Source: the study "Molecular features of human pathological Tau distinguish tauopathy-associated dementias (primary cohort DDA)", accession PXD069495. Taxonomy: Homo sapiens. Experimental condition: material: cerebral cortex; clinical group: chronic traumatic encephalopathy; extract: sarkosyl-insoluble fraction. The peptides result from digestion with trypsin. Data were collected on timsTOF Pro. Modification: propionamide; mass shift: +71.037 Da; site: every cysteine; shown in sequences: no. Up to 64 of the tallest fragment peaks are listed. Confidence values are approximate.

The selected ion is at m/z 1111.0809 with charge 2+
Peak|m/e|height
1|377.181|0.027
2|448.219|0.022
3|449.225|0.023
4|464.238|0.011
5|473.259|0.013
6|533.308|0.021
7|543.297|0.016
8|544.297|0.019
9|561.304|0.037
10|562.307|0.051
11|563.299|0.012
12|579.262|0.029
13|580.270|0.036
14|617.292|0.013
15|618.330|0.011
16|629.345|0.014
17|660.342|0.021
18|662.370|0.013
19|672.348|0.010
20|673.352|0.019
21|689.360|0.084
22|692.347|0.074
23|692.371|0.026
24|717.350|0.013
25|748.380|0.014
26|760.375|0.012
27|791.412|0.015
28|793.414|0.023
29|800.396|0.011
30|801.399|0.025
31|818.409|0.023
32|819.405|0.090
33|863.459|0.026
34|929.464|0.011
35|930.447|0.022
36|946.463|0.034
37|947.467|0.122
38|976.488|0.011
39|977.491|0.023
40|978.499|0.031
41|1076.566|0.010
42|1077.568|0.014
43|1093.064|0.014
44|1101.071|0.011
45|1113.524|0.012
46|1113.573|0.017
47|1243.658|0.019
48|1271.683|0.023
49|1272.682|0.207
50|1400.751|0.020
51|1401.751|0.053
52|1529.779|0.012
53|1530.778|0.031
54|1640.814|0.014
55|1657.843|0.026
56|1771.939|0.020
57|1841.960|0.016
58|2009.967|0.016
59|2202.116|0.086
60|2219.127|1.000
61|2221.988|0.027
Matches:
- EKHPEAPLQNTNANLNM[Oxidation]RK (favoured)
- ARYTLSEEWLLRENIEAK (outside chance)
Different peptides fit this precursor.
Precursor neutral mass: 2220.147 Da
Fragment assignments for the first candidate: 660.34 y5-NH3+ | 692.35 b6+ | 791.41 y6+ | 976.49 y8+ | 1077.57 y9+ | 1529.78 y13+ | 1640.81 b15-NH3+ | 1657.84 b15+